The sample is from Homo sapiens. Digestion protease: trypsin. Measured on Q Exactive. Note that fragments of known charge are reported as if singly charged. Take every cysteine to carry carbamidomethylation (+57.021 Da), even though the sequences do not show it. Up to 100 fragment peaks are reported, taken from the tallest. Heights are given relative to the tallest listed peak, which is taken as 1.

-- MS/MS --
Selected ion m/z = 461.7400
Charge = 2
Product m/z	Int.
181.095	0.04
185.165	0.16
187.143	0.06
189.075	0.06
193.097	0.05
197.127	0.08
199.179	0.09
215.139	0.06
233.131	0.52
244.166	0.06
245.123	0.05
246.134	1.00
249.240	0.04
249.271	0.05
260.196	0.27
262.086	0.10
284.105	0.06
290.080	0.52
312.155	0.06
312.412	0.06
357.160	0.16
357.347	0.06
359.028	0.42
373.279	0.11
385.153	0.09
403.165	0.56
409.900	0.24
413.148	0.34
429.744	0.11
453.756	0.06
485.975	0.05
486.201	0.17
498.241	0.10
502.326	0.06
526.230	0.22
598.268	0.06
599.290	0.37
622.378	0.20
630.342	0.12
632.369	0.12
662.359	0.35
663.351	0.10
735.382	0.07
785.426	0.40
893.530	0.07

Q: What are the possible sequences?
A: M(+15.99)LCEILK [secure]

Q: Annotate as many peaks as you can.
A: b2-CH4SO (197.127), a2 (233.131), y2 (260.196), b3-CH4SO (357.160), y3 (373.279), precursor-CH4SO++ (429.744), b4-CH4SO (486.201), y4 (502.326), b5-CH4SO (599.290), y5 (662.359)

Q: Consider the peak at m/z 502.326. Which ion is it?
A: Assignment for m/z 502.326: y4, i.e. the last 4 residues (EILK), charge 1+.

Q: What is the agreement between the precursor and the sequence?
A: From the calculated m/z, 461.7405, an error of -1.0 ppm follows.

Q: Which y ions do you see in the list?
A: y2, y3, y4 and y5.

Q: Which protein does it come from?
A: Engulfment and cell motility protein 1 (ELMO1, Q92556), residues 423 to 429.